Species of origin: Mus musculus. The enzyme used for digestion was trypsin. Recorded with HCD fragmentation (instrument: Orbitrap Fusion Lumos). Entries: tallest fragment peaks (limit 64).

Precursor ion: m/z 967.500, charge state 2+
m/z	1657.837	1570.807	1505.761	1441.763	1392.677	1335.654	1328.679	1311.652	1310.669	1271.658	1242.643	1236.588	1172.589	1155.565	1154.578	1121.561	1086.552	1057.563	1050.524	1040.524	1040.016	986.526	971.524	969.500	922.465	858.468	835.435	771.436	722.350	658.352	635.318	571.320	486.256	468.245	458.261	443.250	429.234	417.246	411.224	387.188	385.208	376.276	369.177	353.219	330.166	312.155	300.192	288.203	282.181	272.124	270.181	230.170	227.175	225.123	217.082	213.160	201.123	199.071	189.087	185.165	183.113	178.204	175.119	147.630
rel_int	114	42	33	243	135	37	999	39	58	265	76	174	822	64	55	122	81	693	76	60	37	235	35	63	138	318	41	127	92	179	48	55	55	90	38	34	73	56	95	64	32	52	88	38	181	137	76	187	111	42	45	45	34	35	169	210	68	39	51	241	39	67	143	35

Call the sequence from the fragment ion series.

The precursor sits at m/z 967.500 with charge 2+, so the neutral mass is 1932.985 Da.

We read the y series from the C-terminus, starting from water plus a proton (19.018):
y1 175.119: +156.101 = R
y2 288.203: +113.084 = L/I
y3 417.246: +129.043 = E
y5 635.318: +218.072 = perhaps A + M(+15.99), or M + S (order unknown)
y6 722.350: +87.032 = S
y7 835.435: +113.085 = L/I
y8 922.465: +87.030 = S
y9 1050.524: +128.059 = Q
y10 1121.561: +71.037 = A
y11 1236.588: +115.027 = D
y12 1335.654: +99.066 = V
y13 1392.677: +57.023 = G
y14 1505.761: +113.084 = L/I
Mass difference, last y ion to MH+: 428.23 = an open gap

With a proton (1.007) as the starting point, the b ladder from the N-terminus reads:
b2 213.160: +212.153 = perhaps L/I + V (order unknown)
b3 300.192: +87.032 = S
b4 429.234: +129.042 = E

What the steps support is (212.153 Da)SELGVDAQSLS(218.072 Da)ELR; they leave the rest open. Read L as L or I.

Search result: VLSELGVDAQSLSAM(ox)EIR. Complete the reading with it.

VL weighs 212.152, for the gap of 212.153.
AM(ox) weighs 218.073, for the gap of 218.072.
The peptide's calculated mass is 1932.983 Da.

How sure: 99%
Annotated peaks: 175.119 y1; 185.165 a2; 213.160 b2; 270.181 int LGV; 272.124 int GVD; 282.181 b3-H2O; 288.203 y2; 300.192 b3; 312.155 int LSE-H2O; 330.166 int LSE; 385.208 int LGVD; 387.188 int SELG; 411.224 b4-H2O; 417.246 y3; 429.234 b4; 443.250 int LSEL; 571.320 y5-CH4SO; 635.318 y5; 658.352 y6-CH4SO; 722.350 y6; 771.436 y7-CH4SO; 835.435 y7; 858.468 y8-CH4SO; 922.465 y8; 986.526 y9-CH4SO; 1050.524 y9; 1057.563 y10-CH4SO; 1121.561 y10; 1172.589 y11-CH4SO; 1236.588 y11; 1271.658 y12-CH4SO; 1328.679 y13-CH4SO; 1335.654 y12; 1392.677 y13; 1441.763 y14-CH4SO; 1505.761 y14; 1570.807 y15-CH4SO; 1657.837 y16-CH4SO